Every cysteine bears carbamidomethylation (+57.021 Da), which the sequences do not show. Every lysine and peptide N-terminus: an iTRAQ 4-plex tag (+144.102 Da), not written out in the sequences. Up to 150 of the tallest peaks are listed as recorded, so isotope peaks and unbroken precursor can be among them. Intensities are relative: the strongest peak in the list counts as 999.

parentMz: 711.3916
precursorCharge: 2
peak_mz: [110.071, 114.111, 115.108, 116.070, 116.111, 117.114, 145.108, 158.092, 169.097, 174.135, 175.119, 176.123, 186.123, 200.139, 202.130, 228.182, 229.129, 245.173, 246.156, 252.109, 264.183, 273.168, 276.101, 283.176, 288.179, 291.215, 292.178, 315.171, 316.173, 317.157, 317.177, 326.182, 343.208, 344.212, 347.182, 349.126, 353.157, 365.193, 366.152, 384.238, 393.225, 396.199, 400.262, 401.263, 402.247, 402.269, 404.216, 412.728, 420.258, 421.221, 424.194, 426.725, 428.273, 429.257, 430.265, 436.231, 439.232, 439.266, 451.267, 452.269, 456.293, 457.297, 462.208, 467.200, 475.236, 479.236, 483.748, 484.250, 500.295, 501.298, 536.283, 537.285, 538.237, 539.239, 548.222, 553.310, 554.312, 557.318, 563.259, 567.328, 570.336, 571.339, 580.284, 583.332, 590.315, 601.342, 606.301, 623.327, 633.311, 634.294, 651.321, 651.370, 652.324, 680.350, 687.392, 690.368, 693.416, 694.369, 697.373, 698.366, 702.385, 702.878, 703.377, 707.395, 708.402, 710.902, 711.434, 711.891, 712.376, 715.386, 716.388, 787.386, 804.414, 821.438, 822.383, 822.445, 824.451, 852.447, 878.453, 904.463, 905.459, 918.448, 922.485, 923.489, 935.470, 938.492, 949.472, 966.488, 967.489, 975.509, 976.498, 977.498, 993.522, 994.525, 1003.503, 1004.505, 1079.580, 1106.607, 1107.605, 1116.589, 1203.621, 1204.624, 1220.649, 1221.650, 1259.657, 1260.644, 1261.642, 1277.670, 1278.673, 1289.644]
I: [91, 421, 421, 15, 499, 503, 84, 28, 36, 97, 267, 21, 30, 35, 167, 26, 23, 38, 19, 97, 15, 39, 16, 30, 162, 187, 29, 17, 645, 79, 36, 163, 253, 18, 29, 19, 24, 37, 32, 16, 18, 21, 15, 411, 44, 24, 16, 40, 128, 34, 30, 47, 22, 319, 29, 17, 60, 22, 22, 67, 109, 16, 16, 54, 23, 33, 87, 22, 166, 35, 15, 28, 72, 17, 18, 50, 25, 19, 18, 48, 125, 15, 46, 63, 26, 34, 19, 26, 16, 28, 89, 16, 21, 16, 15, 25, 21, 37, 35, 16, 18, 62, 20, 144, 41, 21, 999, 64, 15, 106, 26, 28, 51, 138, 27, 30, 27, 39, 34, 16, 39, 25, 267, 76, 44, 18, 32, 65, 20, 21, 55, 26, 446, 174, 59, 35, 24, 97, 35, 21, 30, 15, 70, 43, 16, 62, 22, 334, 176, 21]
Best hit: GNIATNHNLPAR - 99%
Formula: C57[13C]3H100N21[15N]O18
Precursor mass error: +2.1 ppm
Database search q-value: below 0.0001
Protein match: Probable isocitrate dehydrogenase [NAD] gamma 2, mitochondrial (Q8BPC6)
Measured neutral mass: 1420.769 Da
Residues the ladder does not order: none
Fragment annotation: 175.119 is y1; 246.156 is y2; 343.208 is y3; 456.293 is y4; 570.336 is y5; 707.395 is y6; 821.438 is y7; 922.485 is y8; 993.522 is y9; 1106.607 is y10; 1220.649 is y11; 202.130 is b1; 316.173 is b2; 429.257 is b3; 500.295 is b4; 601.342 is b5; 715.386 is b6; 852.447 is b7; 426.725 is b7^2; 966.488 is b8; 483.748 is b8^2; 1079.580 is b9; 158.092 is y1-NH3; 229.129 is y2-NH3; 326.182 is y3-NH3; 439.266 is y4-NH3; 553.310 is y5-NH3; 690.368 is y6-NH3; 804.414 is y7-NH3; 905.459 is y8-NH3; 975.509 is y9-H2O; 976.498 is y9-NH3; 1203.621 is y11-NH3; 583.332 is b5-H2O; 697.373 is b6-H2O; 698.366 is b6-NH3; 475.236 is b8-NH3^2; 174.135 is a1; 288.179 is a2; 401.263 is a3; 687.392 is a6; 824.451 is a7; 938.492 is a8; 702.385 is precursor-H2O^2; 702.878 is precursor-NH3^2; 169.097 is internal PA; 252.109 is internal NH; 353.157 is internal TNH; 365.193 is internal HNL; 366.152 is internal NHN; 424.194 is internal ATNH; 467.200 is internal TNHN; 479.236 is internal NHNL; 110.071 is H immonium; 145.108 is intact tag; 114.111 is tag reporter; 115.108 is tag reporter; 116.111 is tag reporter; 117.114 is tag reporter; 176.123 is y1 iso1; 317.177 is b2 iso1; 344.212 is y3 iso1; 402.269 is a3 iso1; 457.297 is y4 iso1; 484.250 is b8^2 iso1; 501.298 is b4 iso1; 554.312 is y5-NH3 iso1; 571.339 is y5 iso1; 703.377 is precursor-NH3^2 iso1; 708.402 is y6 iso1; 716.388 is b6 iso1; 822.445 is y7 iso1; 923.489 is y8 iso1; 967.489 is b8 iso1; 977.498 is y9-NH3 iso1; 994.525 is y9 iso1; 1107.605 is y10 iso1; 1204.624 is y11-NH3 iso1; 1221.650 is y11 iso1

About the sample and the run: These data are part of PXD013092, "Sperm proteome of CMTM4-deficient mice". Biological source: Mus musculus. The sample: material: sperm; itraq mix: Cmtm4 knockout and wild type. Digestion was done with trypsin. The peptides were measured on Q Exactive.